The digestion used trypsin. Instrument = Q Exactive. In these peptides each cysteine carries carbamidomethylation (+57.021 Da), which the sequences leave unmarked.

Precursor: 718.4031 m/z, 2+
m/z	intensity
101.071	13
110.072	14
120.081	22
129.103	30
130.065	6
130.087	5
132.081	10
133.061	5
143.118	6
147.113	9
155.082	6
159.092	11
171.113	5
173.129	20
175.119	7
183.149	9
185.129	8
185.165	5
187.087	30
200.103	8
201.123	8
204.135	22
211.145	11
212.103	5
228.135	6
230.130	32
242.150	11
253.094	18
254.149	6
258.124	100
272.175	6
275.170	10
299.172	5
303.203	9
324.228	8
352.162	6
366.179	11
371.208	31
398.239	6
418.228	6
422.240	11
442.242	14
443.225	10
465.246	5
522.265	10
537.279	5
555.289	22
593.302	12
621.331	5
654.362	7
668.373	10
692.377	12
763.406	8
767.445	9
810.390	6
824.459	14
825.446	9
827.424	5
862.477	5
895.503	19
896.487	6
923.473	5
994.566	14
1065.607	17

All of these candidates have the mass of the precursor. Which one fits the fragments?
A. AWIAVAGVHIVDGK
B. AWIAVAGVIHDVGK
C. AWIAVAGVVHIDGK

Choice B (AWIAVAGVIHDVGK). Matched b and y ions by option: 12 for A, 14 for B and 11 for C.

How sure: almost certain
Interpreted peaks: 110.072 -> immonium H | 129.103 -> y1-H2O | 130.087 -> y1-NH3 | 143.118 -> internal-AV-CO | 147.113 -> y1 | 159.092 -> immonium W | 171.113 -> internal-AV | 185.129 -> internal-IA | 204.135 -> y2 | 228.135 -> internal-VAG | 230.130 -> a2 | 242.150 -> internal-AVA | 253.094 -> internal-HD | 258.124 -> b2 | 299.172 -> internal-AVAG | 303.203 -> y3 | 352.162 -> internal-HDV | 366.179 -> internal-IHD | 371.208 -> b3 | 418.228 -> y4 | 442.242 -> b4 | 465.246 -> internal-VIHD | 537.279 -> y5-H2O | 555.289 -> y5 | 668.373 -> y6 | 767.445 -> y7 | 824.459 -> y8 | 895.503 -> y9 | 994.566 -> y10 | 1065.607 -> y11